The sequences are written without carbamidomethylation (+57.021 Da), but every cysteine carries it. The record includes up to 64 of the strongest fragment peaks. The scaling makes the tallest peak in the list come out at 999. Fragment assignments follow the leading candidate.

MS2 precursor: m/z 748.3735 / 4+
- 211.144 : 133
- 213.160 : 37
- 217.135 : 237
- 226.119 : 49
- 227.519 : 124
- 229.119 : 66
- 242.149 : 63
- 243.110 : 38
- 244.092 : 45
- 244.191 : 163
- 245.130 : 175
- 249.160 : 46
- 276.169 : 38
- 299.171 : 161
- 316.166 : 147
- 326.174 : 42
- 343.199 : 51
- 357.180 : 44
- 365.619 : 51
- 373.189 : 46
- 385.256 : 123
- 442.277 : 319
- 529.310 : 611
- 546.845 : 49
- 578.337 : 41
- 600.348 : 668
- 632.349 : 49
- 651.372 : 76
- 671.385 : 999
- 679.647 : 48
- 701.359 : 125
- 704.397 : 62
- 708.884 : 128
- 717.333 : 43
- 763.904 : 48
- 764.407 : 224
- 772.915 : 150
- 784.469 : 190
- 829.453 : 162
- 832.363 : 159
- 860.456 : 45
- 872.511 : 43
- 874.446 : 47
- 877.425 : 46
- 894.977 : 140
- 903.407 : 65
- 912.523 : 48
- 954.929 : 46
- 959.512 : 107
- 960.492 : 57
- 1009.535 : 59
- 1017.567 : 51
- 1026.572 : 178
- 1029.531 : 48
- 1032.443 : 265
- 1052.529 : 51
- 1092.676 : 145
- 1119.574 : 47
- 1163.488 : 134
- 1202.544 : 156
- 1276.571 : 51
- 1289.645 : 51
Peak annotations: 671.39 = y7; 600.35 = y6; 529.31 = y5; 442.28 = y4; 217.14 = PF-CO internal; 764.41 = y14-NH3++; 784.47 = y8; 1026.57 = y10; 245.13 = PF internal; 829.45 = y15++; 1202.54 = b12; 772.92 = y14++; 316.17 = APF internal; 894.98 = y16++; 211.14 = PL internal; 708.88 = y13++; 701.36 = b8; 385.26 = y3; 651.37 = y12++; 242.15 = IQ internal; 1009.54 = y10-NH3; 343.20 = LAAS internal; 1052.53 = y19++; 763.90 = y14-H2O++; 912.52 = y9; 373.19 = MIQ internal; 244.09 = QD internal; 357.18 = IQD internal; 276.17 = FK internal; 243.11 = NQ internal
Candidate sequences:
1. VAPFAGTGWDAEMIQDFKNQLAASGPLR 99%
Modified residues: none
Formula: C134H204N36O40S
Share of listed intensity explained: 69%
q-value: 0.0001
Protein match: DAGKc domain-containing protein (MXAN_7193, Q1CWB7)
Residues: 139-166
Organism: Myxococcus xanthus
Observed mass: 2989.465 Da
Order taken from the database: V1-G8, D10-E12, F17-K18, P26-R28

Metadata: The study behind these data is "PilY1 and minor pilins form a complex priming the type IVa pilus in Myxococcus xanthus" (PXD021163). Species sampled: Myxococcus xanthus DK 1622. Experimental condition: strain: DK1622 derivative. Protein digestion was performed with trypsin. Run on Q Exactive.